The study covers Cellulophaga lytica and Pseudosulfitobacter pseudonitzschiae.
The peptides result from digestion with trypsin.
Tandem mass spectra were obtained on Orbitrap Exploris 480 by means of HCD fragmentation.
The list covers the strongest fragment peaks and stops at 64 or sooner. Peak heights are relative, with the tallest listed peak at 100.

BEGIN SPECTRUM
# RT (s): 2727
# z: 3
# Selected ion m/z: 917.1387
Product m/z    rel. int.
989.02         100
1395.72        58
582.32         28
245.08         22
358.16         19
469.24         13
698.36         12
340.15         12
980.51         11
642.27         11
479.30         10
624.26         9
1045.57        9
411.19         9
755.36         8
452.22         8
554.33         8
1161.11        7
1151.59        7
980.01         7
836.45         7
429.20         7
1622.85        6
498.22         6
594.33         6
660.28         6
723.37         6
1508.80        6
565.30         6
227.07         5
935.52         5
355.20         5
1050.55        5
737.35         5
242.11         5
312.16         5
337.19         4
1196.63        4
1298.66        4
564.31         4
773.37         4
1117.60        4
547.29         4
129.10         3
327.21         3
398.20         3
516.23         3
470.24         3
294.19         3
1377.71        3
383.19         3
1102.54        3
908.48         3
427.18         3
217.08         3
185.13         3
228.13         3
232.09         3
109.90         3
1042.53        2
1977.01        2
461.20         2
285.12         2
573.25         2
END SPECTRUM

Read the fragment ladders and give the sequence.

The precursor ion at m/z 917.1387 carries charge 3+, so its neutral mass is 2748.394 Da.

y series | from C-terminus | start H2O + H+ (19.018):
y2 294.19: +275.17 = a gap that may be F + K (this step gives no order)
y4 479.30: +185.11 = a gap that may be G + K (this step gives no order)
y5 594.33: +115.03 = D
y6 723.37: +129.04 = E
y7 836.45: +113.08 = L/I
y8 935.52: +99.07 = V
y9 1050.55: +115.03 = D
y10 1151.59: +101.04 = T
y11 1298.66: +147.07 = F
y12 1395.72: +97.06 = P
y13 1508.80: +113.08 = L/I
y14 1622.85: +114.05 = N
Between the last y ion and the whole peptide (MH+): 1126.55 = a gap (residues unknown)

Stepping through the b ions from the N-terminus, beginning from a proton (1.007):
b2 245.08: +244.07 = a gap that may be D + E, or M(+15.99) + P (this step gives no order)
b3 358.16: +113.08 = L/I
b4 429.20: +71.04 = A
b5 516.23: +87.03 = S
b6 573.25: +57.02 = G
b7 660.28: +87.03 = S
b8 773.37: +113.09 = L/I

Given the precursor mass, the b ion at 773.37 and the y ion at 1622.85 break bonds that are 354.19 apart: a gap (residues unknown)

Sequence with mass gaps: {244.07}LASGSL{354.19}NLPFTDVLED{185.11}{275.17}. Mass does not tell L from I, so L stands for either.

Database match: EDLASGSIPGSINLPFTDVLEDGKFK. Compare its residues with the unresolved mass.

244.07: ED, 244.070 by calculation
354.19: PGSI, 354.190 by calculation
185.11: GK, 185.116 by calculation
275.17: FK, 275.163 by calculation
Its calculated mass is 2748.386 Da, and the precursor gives 2748.394.

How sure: 0.99
Interpreted peaks: 129.10 = y1-H2O, 185.13 = int(LA), 217.08 = a2, 227.07 = b2-H2O, 228.13 = int(IN), 232.09 = int(SGS), 242.11 = int(PGS), 245.08 = b2, 294.19 = y2, 340.15 = b3-H2O, 355.20 = int(GSIP), 358.16 = b3, 411.19 = b4-H2O, 429.20 = b4, 461.20 = int(PFTD), 469.24 = int(PGSIN), 479.30 = y4, 498.22 = b5-H2O, 516.23 = b5, 573.25 = b6, 582.32 = int(PGSINL), 594.33 = y5, 642.27 = b7-H2O, 660.28 = b7, 698.36 = y12^2, 723.37 = y6, 755.36 = b8-H2O, 773.37 = b8, 836.45 = y7, 935.52 = y8, 980.01 = y18-H2O^2, 980.51 = y18-NH3^2, 989.02 = y18^2, 1045.57 = y19^2, 1050.55 = y9, 1117.60 = y21^2, 1151.59 = y10, 1161.11 = y22^2, 1196.63 = y23^2, 1298.66 = y11, 1377.71 = y12-H2O, 1395.72 = y12, 1508.80 = y13, 1622.85 = y14, 1977.01 = y18